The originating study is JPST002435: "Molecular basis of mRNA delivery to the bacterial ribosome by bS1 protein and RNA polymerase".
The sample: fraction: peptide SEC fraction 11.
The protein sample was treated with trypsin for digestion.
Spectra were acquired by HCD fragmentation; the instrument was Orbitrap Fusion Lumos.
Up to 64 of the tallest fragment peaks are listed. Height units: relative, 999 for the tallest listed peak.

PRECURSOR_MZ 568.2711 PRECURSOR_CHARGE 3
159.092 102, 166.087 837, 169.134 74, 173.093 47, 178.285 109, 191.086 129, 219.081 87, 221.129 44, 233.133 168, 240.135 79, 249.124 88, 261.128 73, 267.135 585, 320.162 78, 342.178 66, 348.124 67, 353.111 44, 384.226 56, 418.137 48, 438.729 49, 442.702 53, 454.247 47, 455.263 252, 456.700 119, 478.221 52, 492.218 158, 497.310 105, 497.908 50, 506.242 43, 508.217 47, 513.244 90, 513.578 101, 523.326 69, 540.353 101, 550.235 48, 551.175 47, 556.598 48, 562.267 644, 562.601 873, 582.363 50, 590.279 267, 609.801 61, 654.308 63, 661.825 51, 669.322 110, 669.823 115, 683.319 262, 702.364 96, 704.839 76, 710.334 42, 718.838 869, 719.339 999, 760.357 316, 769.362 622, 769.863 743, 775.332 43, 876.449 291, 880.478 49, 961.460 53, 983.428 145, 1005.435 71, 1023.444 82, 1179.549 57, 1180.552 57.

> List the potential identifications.
1) SMEKPSDHAPVWATF: 99%

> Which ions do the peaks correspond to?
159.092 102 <imm(W)>, 166.087 837 <y1>, 169.134 74 <?>, 173.093 47 <int. AT>, 178.285 109 <?>, 191.086 129 <a2>, 219.081 87 <b2>, 221.129 44 <?>, 233.133 168 <?>, 240.135 79 <?>, 249.124 88 <y2-H2O>, 261.128 73 <?>, 267.135 585 <y2>, 320.162 78 <y3-H2O>, 342.178 66 <?>, 348.124 67 <b3>, 353.111 44 <?>, 384.226 56 <?>, 418.137 48 <?>, 438.729 49 <?>, 442.702 53 <?>, 454.247 47 <int. APVW>, 455.263 252 <?>, 456.700 119 <b8++>, 478.221 52 <?>, 492.218 158 <b9++>, 497.310 105 <?>, 497.908 50 <?>, 506.242 43 <y4-H2O>, 508.217 47 <int. PSDHA>, 513.244 90 <y9-H2O++>, 513.578 101 <?>, 523.326 69 <?>, 540.353 101 <?>, 550.235 48 <?>, 551.175 47 <?>, 556.598 48 <?>, 562.267 644 <p-H2O+++>, 562.601 873 <p-H2O+++ isotope>, 582.363 50 <?>, 590.279 267 <b11++>, 609.801 61 <?>, 654.308 63 <?>, 661.825 51 <?>, 669.322 110 <?>, 669.823 115 <y12-NH3++>, 683.319 262 <b12++>, 702.364 96 <y6-H2O>, 704.839 76 <?>, 710.334 42 <?>, 718.838 869 <b13++>, 719.339 999 <b13++ isotope>, 760.357 316 <b14-H2O++>, 769.362 622 <b14++>, 769.863 743 <b14++ isotope>, 775.332 43 <b7>, 876.449 291 <?>, 880.478 49 <?>, 961.460 53 <?>, 983.428 145 <b9>, 1005.435 71 <?>, 1023.444 82 <?>, 1179.549 57 <b11>, 1180.552 57 <b11 isotope>.

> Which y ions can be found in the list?
y1 and y2.

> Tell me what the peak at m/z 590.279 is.
That's b11++ at m/z 590.279, in other words the first 11 residues (SMEKPSDHAPV), charge 2+.

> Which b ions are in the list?
b2, b3, b7, b8, b9, b11, b12, b13 and b14.